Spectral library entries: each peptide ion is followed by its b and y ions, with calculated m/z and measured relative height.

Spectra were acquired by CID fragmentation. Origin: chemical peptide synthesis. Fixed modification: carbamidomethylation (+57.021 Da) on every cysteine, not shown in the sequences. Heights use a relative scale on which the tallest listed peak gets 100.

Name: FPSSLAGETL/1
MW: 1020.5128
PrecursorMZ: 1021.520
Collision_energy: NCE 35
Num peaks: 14
332.160 3 b3
362.192 1 y3
419.193 2 b4
419.214 2 y4
490.251 4 y5
532.277 18 b5
603.314 49 b6
603.335 49 y6
660.335 13 b7
690.367 7 y7
777.399 8 y8
789.378 100 b8
874.452 13 y9
890.425 54 b9

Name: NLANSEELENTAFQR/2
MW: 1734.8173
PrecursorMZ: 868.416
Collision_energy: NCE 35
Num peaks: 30
299.171 9 b3
303.178 17 y2
413.214 8 b4
433.212 5 y7++
450.246 95 y3
489.754 1 y8++
500.246 7 b5
521.283 62 y4
618.796 2 y10++
622.331 42 y5
629.289 13 b6
662.312 1 y11++
719.334 14 y12++
736.374 100 y6
754.852 43 y13++
758.332 17 b7
865.416 1 y7
871.416 3 b8
978.500 61 y8
1000.458 34 b9
1107.543 54 y9
1114.501 20 b10
1215.549 37 b11
1236.585 25 y10
1286.586 45 b12
1323.618 39 y11
1433.654 19 b13
1437.661 49 y12
1508.698 19 y13
1561.713 21 b14

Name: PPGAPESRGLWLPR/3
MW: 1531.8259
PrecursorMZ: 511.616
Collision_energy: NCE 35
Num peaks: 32
175.119 1 y1
195.113 1 b2
252.134 1 b3
272.172 1 y2
286.171 1 y4++
323.171 4 b4
342.713 1 y5++
371.224 1 y6++
385.256 2 y3
396.704 2 b8++
420.224 1 b5
449.275 1 y7++
481.756 2 b10++
492.791 53 y8++
549.267 19 b6
571.335 3 y4
574.796 1 b11++
605.838 23 y10++
631.338 3 b12++
641.357 5 y11++
669.867 36 y12++
679.864 1 b13++
684.419 1 y5
718.394 100 y13++
741.441 2 y6
792.400 1 b8
849.421 1 b9
897.542 1 y7
962.505 1 b10
1113.616 1 y9
1148.585 1 b11
1261.669 1 b12

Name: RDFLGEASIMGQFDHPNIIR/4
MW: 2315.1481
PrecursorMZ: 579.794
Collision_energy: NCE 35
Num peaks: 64
175.119 1 y1
201.147 1 y3++
210.106 1 b3++
250.485 1 y6+++
258.169 1 y4++
272.135 1 b2
288.203 1 y2
295.158 1 b5++
306.695 1 y5++
359.680 2 b6++
375.224 4 y6++
380.537 1 y9+++
395.198 5 b7++
399.544 2 y10+++
401.287 1 y3
419.204 1 b3
432.738 3 y7++
438.714 8 b8++
443.224 10 y11+++
480.919 10 y12+++
495.256 16 b9++
506.272 3 y8++
515.330 1 y4
532.288 3 b4
533.608 6 y14+++
560.776 22 b10++
570.301 16 y9++
589.287 4 b11++
589.309 4 b5
595.630 1 y16+++
598.812 67 y10++
601.282 2 b16+++
612.383 2 y5
633.324 3 y17+++
639.297 1 b17+++
653.316 2 b12++
664.332 100 y11++
676.991 3 b18+++
682.347 1 y18+++
714.686 2 b19+++
718.352 6 b6
720.690 14 y19+++
720.874 14 y12++
726.851 3 b13++
749.442 2 y6
764.390 13 y13++
784.364 6 b14++
789.389 4 b7
799.909 2 y14++
864.430 1 y15++
864.469 1 y7
876.421 5 b8
892.941 1 y16++
901.420 1 b16++
949.483 1 y17++
958.441 1 b17++
989.505 6 b9
1011.537 1 y8
1071.526 1 b19++
1080.531 1 y19++
1120.546 1 b10
1139.596 1 y9
1177.567 1 b11
1452.694 1 b13

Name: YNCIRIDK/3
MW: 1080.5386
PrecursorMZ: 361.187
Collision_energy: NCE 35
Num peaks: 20
147.113 11 y1
188.116 1 y3++
262.140 2 y2
266.166 10 y4++
278.114 12 b2
322.708 10 y5++
354.168 2 b5++
375.224 2 y3
402.723 64 y6++
410.710 1 b6++
438.144 2 b3
459.745 100 y7++
468.224 9 b7++
531.325 1 y4
551.228 1 b4
644.409 1 y5
707.329 1 b5
804.440 1 y6
820.413 1 b6
918.483 1 y7

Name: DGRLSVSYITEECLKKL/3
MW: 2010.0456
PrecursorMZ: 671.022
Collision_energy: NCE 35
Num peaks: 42
251.192 7 y4++
260.197 25 y2
265.140 4 b5++
329.157 9 b3
331.207 9 y5++
358.190 18 b7++
388.292 15 y3
442.241 14 b4
460.250 13 y7++
496.264 13 b9++
501.376 19 y4
510.773 44 y8++
529.273 25 b5
546.788 39 b10++
567.315 16 y9++
611.309 18 b11++
628.341 67 b6
648.847 83 y10++
661.407 22 y5
692.363 12 y11++
715.373 45 b7
755.846 20 b13++
785.413 22 y13++
790.449 41 y6
812.388 21 b14++
841.955 18 y14++
876.435 36 b15++
878.437 100 b8
919.492 30 y7
940.483 77 b16++
948.517 7 y16++
991.521 48 b9
1020.539 52 y8
1092.568 13 b10
1133.623 7 y9
1221.611 7 b11
1296.687 1 y10
1350.654 4 b12
1383.719 1 y11
1482.787 1 y12
1510.684 3 b13
1623.768 7 b14

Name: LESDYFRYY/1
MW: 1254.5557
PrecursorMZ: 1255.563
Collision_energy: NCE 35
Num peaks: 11
445.193 1 b4
501.246 2 y3
608.256 2 b5
648.314 8 y4
755.325 1 b6
811.377 100 y5
911.426 22 b7
926.404 3 y6
1013.436 52 y7
1074.489 9 b8
1142.479 1 y8